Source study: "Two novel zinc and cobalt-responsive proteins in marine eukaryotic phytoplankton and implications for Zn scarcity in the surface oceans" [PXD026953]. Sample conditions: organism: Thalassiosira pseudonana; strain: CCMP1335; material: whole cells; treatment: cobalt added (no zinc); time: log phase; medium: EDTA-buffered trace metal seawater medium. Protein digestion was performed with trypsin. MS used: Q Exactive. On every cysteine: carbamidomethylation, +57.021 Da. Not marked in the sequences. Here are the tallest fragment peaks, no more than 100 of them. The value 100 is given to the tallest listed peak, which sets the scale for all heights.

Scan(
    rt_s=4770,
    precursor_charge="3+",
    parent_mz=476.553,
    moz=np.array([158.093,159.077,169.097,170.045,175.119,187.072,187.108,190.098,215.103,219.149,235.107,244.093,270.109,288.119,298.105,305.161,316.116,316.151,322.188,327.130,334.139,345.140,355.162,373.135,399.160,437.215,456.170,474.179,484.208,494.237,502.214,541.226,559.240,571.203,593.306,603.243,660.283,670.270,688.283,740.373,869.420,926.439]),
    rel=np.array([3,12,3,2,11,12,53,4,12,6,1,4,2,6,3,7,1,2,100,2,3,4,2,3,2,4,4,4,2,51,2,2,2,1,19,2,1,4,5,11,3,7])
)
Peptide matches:
1) DVTGEGEFVGDFR (confidence 99%)
Modifications: none
Chemical formula: C62H90N16O23
Cleavages seen: 10 of 12
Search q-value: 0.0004
Neutral mass: 1426.637 Da
Residues whose order the peaks leave open: D1-V2, G4-E5
Labelled peaks:
- y1, 175.119
- y2, 322.188
- y3, 437.215
- y4, 494.237
- y5, 593.306
- y6, 740.373
- y7, 869.420
- y8, 926.439
- b2, 215.103
- b3, 316.151
- b5, 502.214
- b6, 559.240
- b7, 688.283
- y1-17, 158.093
- y2-17, 305.161
- b4-18, 355.162
- b5-18, 484.208
- b6-18, 541.226
- b7-18, 670.270
- a2, 187.108
- a7, 660.283
- internal TG, 159.077
- internal GE, 187.072
- internal GEG, 244.093
- internal TGE-18, 270.109
- internal TGE, 288.119
- internal EGE-18, 298.105
- internal EGE, 316.116
- internal GEF, 334.139
- internal TGEG, 345.140
- internal GEGE, 373.135